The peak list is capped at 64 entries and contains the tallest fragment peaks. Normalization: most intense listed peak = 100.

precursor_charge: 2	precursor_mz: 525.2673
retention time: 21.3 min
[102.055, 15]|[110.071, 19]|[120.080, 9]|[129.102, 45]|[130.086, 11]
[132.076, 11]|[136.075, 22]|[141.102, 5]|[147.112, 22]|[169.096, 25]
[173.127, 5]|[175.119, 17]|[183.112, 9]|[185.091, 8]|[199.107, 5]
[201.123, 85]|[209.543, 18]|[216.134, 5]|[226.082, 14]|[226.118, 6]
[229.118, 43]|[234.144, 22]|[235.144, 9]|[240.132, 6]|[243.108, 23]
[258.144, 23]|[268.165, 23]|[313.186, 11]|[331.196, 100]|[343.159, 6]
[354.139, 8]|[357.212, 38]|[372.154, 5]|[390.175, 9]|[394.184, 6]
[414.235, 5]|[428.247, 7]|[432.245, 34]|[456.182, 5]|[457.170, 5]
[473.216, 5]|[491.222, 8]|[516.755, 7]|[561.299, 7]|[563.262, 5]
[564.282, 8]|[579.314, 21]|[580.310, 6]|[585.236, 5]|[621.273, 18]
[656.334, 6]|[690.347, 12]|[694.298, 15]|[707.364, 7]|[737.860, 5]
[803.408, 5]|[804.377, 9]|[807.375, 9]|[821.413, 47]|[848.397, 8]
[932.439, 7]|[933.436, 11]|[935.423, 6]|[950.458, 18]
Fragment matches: 102.055 (E immonium), 120.080 (F immonium), 129.102 (y1-H2O), 130.086 (y1-NH3), 147.112 (y1), 185.091 (int PS), 199.107 (int TP), 201.123 (a2), 216.134 (y2-H2O), 229.118 (b2), 234.144 (y2), 243.108 (int NQ), 313.186 (y3-H2O), 331.196 (y3), 343.159 (b3), 390.175 (int NQF), 414.235 (y4-H2O), 432.245 (y4), 491.222 (int NQFT), 516.755 (parent-NH3^2), 561.299 (y5-H2O), 579.314 (y5), 690.347 (y6-NH3), 707.364 (y6), 803.408 (y7-H2O), 821.413 (y7), 932.439 (y8-H2O), 933.436 (y8-NH3), 950.458 (y8)
Top candidate: VENQFTPSK (prob. 99%)
Monoisotopic mass: 1048.5189 Da; Mass error: +1.1 ppm; Share of listed intensity explained: 61%; Backbone bonds with an ion: 8 of 8; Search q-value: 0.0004; Measured neutral mass: 1048.520 Da; Residues the ladder does not order: none

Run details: Protein digestion was performed with trypsin. Run on Q Exactive HF.